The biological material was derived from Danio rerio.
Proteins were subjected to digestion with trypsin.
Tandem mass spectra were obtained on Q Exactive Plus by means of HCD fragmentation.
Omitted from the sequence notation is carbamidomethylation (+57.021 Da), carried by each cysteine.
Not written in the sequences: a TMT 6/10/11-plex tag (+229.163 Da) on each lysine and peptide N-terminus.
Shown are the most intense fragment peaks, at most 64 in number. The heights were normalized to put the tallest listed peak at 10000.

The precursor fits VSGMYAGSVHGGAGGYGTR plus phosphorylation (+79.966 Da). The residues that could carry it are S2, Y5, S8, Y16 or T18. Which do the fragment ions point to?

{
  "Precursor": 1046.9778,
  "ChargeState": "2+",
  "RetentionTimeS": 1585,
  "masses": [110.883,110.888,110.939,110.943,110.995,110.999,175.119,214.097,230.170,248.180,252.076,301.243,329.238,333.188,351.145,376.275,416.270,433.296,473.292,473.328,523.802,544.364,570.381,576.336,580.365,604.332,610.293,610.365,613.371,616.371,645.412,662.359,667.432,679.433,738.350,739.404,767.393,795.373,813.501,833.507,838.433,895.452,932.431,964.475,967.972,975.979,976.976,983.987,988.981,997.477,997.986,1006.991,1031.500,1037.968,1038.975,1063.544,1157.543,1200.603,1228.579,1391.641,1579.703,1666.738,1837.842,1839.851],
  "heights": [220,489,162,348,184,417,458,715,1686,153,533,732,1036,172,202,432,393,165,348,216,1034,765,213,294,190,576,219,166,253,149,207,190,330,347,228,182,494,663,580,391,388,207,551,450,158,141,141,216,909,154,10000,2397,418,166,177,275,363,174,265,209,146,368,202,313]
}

Placement on S8 fits b5 at 767.393, b6 at 838.433 and b7 at 895.452; placement on Y5 does not. Evidence: b2 at 416.270, b4 at 604.332 and b5 at 767.393. Fits S8. Does not fit S2. Placement on S8 fits y9 at 795.373, y10 at 932.431 and y11 at 1031.500; placement on Y16 does not. S8 is the modified position, so the peptide reads VSGMYAGS(ph)VHGGAGGYGTR.

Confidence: firm
Peak annotations: y1 at 175.119, tag ion at 230.170, a1 at 301.243, b1 at 329.238, y3 at 333.188, b2 at 416.270, b3 at 473.292, a4 at 576.336, b4 at 604.332, y6 at 610.293, y8 at 738.350, a5 at 739.404, b5 at 767.393, y9 at 795.373, b6 at 838.433, b7 at 895.452, y10 at 932.431, b8-98 at 964.475, parent-98(2+) at 997.986, y11 at 1031.500, parent-18(2+) at 1037.968, b9-98 at 1063.544, y13-98 at 1157.543, b10-98 at 1200.603, y14-98 at 1228.579, y15-98 at 1391.641, b15-18 at 1579.703, y18-98 at 1666.738